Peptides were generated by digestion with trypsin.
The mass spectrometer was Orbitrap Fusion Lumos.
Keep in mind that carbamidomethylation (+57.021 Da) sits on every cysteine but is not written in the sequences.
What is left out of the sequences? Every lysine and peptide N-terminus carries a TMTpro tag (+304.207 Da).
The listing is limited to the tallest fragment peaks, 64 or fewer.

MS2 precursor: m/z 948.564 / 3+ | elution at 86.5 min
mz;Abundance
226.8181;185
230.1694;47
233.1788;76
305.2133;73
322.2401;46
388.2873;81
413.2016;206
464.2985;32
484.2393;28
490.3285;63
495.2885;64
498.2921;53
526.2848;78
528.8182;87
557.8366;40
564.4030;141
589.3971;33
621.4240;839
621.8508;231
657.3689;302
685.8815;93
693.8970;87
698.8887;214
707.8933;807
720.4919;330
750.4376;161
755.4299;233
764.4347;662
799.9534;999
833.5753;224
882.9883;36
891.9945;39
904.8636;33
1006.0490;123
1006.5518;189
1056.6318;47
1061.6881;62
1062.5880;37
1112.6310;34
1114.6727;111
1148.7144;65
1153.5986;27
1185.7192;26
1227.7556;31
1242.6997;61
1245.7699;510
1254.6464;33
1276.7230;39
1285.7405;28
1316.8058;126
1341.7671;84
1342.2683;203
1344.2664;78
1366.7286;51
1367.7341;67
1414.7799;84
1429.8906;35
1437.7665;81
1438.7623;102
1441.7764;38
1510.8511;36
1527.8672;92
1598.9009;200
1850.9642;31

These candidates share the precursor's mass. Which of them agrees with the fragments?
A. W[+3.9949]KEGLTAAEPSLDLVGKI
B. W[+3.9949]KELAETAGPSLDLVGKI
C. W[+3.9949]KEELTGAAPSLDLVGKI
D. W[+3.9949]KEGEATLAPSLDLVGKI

The answer is D. How many b and y ions does each candidate match? 16 for A, 16 for B, 19 for C and 25 for D.

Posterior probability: 90%
Fragment assignments: whole tag at 305.2133 | int PSLD at 413.2016 | b2²⁺ at 464.2985 | int GK at 490.3285 | b1 at 495.2885 | int PSLDL at 526.2848 | b3²⁺ at 528.8182 | y2 at 564.4030 | int VGK at 589.3971 | y3 at 621.4240 | b5²⁺ at 621.8508 | b6²⁺ at 657.3689 | b7-H2O²⁺ at 698.8887 | b7²⁺ at 707.8933 | y4 at 720.4919 | b8-H2O²⁺ at 755.4299 | b8²⁺ at 764.4347 | b9²⁺ at 799.9534 | y5 at 833.5753 | b11-H2O²⁺ at 882.9883 | b11²⁺ at 891.9945 | b13²⁺ at 1006.0490 | b13²⁺ isotope at 1006.5518 | b3 at 1056.6318 | y7 at 1061.6881 | b14²⁺ at 1062.5880 | y8 at 1148.7144 | y9-H2O at 1227.7556 | b5 at 1242.6997 | y9 at 1245.7699 | y10 at 1316.8058 | b7 at 1414.7799 | y11 at 1429.8906 | b8 at 1527.8672 | b9 at 1598.9009